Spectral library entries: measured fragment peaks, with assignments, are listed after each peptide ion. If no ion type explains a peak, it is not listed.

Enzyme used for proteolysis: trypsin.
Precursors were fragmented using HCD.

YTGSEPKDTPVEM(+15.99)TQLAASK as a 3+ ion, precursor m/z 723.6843
mz 129.1022 intens 18 <y1-H2O>,
mz 136.0754 intens 100 <Y immonium>,
mz 147.1126 intens 14 <y1>,
mz 226.1545 intens 16 <PK internal>,
mz 230.1133 intens 13 <TQ internal>,
mz 234.1442 intens 25 <y2>,
mz 237.1228 intens 79 <a2>,
mz 247.1072 intens 6 <b2-H2O>,
mz 265.1181 intens 46 <b2>,
mz 305.1790 intens 20 <y3>,
mz 341.1823 intens 6 <PKD internal>,
mz 376.2177 intens 29 <y4>,
mz 442.2282 intens 10 <SEPK internal>,
mz 489.3026 intens 17 <y5>,
mz 538.2132 intens 6 <b5>,
mz 595.8067 intens 12 <y11(2+)>,
mz 596.3043 intens 14 <y11(2+) 13C>,
mz 617.3624 intens 10 <y6>,
mz 638.3469 intens 13 <PKDTPV internal>,
mz 718.4095 intens 32 <y7>,
mz 784.4144 intens 12 <y15-CH4SO(2+)>,
mz 801.4406 intens 6 <y8-CH4SO>,
mz 807.4032 intens 11 <y15-H2O(2+)>,
mz 816.4156 intens 43 <y15(2+)>,
mz 865.4355 intens 22 <y8>,
mz 920.9698 intens 21 <y18-CH4SO(2+)>,
mz 930.4832 intens 17 <y9-CH4SO>,
mz 943.9615 intens 6 <y18-H2O(2+)>,
mz 944.4628 intens 11 <y18-NH3(2+)>,
mz 952.9631 intens 38 <y18(2+)>,
mz 971.4839 intens 13 <y19-CH4SO(2+)>,
mz 976.4697 intens 7 <y9-H2O>,
mz 979.4373 intens 25 <b9>,
mz 994.4899 intens 40 <y9>,
mz 1003.4944 intens 21 <y19(2+)>,
mz 1093.5470 intens 6 <y10>,
mz 1126.6012 intens 6 <y11-CH4SO>,
mz 1175.5481 intens 12 <b11>,
mz 1190.6001 intens 16 <y11>
Conf.: 0.99

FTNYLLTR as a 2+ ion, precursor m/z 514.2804
mz 120.0807 intens 100 <F immonium>,
mz 136.0754 intens 40 <Y immonium>,
mz 175.1185 intens 22 <y1>,
mz 216.0965 intens 21 <TN internal>,
mz 221.1279 intens 35 <a2>,
mz 231.1131 intens 3 <b2-H2O>,
mz 249.1228 intens 12 <b2>,
mz 250.1174 intens 4 <NY-CO internal>,
mz 276.1639 intens 5 <y2>,
mz 278.1132 intens 4 <NY internal>,
mz 345.1541 intens 3 <b3-H2O>,
mz 379.1630 intens 3 <TNY internal>,
mz 389.2498 intens 21 <y3>,
mz 502.3333 intens 22 <y4>,
mz 665.3934 intens 24 <y5>,
mz 762.4081 intens 11 <y6-NH3>,
mz 779.4395 intens 81 <y6>,
mz 880.4836 intens 32 <y7>
Conf.: 0.99